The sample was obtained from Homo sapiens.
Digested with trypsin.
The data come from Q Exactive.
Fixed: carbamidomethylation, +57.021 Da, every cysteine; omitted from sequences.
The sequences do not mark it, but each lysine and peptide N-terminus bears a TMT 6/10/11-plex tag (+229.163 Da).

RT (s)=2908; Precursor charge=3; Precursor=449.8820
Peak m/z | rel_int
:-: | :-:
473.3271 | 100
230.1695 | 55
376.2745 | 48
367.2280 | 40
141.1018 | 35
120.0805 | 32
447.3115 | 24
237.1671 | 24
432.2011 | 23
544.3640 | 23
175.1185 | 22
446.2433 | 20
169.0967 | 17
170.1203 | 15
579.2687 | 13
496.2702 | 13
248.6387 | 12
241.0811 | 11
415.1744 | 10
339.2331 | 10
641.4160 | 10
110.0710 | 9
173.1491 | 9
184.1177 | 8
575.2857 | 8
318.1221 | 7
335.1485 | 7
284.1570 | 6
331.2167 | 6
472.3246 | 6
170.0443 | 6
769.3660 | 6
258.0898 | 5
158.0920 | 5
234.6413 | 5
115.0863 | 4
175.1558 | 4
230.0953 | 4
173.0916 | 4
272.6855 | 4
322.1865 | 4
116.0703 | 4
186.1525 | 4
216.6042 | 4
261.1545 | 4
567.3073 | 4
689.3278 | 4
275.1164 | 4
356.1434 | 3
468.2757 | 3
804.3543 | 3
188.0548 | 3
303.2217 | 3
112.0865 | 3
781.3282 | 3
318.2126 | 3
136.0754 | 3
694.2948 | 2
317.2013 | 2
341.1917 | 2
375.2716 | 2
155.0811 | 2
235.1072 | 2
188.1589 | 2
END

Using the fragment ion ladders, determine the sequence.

For the precursor at m/z 449.8820 in charge state 3+, the neutral mass is 1346.624 Da.

y-ion ladder, read starting at the C-terminus, from H2O plus a proton (19.018):
y1 175.1185: +156.1007 = R
y2 335.1485: +160.0300 = C(+57.02)
y3 432.2011: +97.0526 = P
y4 579.2687: +147.0676 = F
y5 694.2948: +115.0261 = D
y6 781.3282: +87.0334 = S
Gap between the last y ion and the whole peptide (MH+): 566.30 = an unresolved gap

Start at 1.007 (a proton) and follow the b series from the N-terminus:
b1 367.2280: +366.2207 = H with the terminal +229.16
b2 496.2702: +129.0422 = E
b3 567.3073: +71.0371 = A
b5 769.3660: +202.0587 = possibly A + M, or D + S (order not shown)

Record: peptide HEASDFPCR, matched; mass 1346.624 Da, calculated.

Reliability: 99%
Peak identities: {"H immonium": 110.0710, "R-NH3 immonium": 112.0865, "F immonium": 120.0805, "y1-NH3+": 158.0920, "y1+": 175.1185, "b1++": 184.1177, "y3++": 216.6042, "whole tag": 230.1695, "b2++": 248.6387, "b3++": 284.1570, "y2-NH3+": 318.1221, "y2+": 335.1485, "a1+": 339.2331, "b1+": 367.2280, "y3-NH3+": 415.1744, "y3+": 432.2011, "a2+": 468.2757, "b2+": 496.2702, "b3+": 567.3073, "y4+": 579.2687, "y5+": 694.2948, "b5+": 769.3660, "y6+": 781.3282}